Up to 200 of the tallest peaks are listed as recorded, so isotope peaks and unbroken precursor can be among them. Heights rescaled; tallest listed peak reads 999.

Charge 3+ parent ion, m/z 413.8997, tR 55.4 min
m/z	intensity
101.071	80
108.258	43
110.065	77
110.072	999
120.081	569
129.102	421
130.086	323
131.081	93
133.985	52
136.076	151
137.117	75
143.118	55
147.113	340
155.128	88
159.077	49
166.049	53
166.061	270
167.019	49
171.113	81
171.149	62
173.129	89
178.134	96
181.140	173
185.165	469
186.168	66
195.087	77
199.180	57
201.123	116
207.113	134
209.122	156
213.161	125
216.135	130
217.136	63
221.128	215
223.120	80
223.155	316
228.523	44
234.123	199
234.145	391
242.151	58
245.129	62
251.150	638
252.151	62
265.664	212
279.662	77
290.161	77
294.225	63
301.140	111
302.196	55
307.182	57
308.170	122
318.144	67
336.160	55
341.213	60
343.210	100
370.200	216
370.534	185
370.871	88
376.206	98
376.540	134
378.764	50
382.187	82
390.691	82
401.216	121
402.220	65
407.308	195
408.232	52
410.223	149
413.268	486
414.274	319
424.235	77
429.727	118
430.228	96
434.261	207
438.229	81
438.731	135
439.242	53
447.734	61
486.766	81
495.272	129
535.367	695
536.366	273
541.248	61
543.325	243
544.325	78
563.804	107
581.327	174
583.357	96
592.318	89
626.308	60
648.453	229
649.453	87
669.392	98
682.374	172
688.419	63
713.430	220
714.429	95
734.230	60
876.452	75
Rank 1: LHLGHTFSLSK
Estimated confidence: high
Mods: none; Formula: C57H90N16O15; Error: +0.1 ppm; Bonds covered: 9 of 10; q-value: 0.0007; Protein: Leucine--tRNA ligase, cytoplasmic (LARS1, Q9P2J5); Protein positions: 59-69
Ions assigned:
110.07: imm(H)
120.08: imm(F)
129.10: y1-H2O
130.09: y1-NH3
143.12: int(LG-CO)
147.11: y1
171.11: int(LG)
173.13: int(SL-CO)
195.09: int(GH)
201.12: int(SL)
209.12: y4-NH3^2
216.14: y2-H2O
223.16: a2
234.15: y2
251.15: b2
252.15: b2 M+1
279.66: b5^2
308.17: int(HLG)
376.21: y10^3
376.54: y10^3 M+1
401.22: y7-H2O^2
408.23: precursor-NH3^3
410.22: y7^2
429.73: y8-H2O^2
430.23: y8-H2O^2 M+1
434.26: y4
438.23: b8-H2O^2
438.73: y8^2
486.77: y9-NH3^2
495.27: y9^2
563.80: y10^2
581.33: y5
682.37: y6
876.45: y8

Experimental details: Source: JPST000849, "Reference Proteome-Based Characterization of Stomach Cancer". Derived from Homo sapiens. Conditions of this sample: strain: SNU-1; material: cells; health: stomach cancer; fraction: fraction 7. The proteins were cleaved with trypsin. How were the spectra acquired? On Q Exactive, using HCD.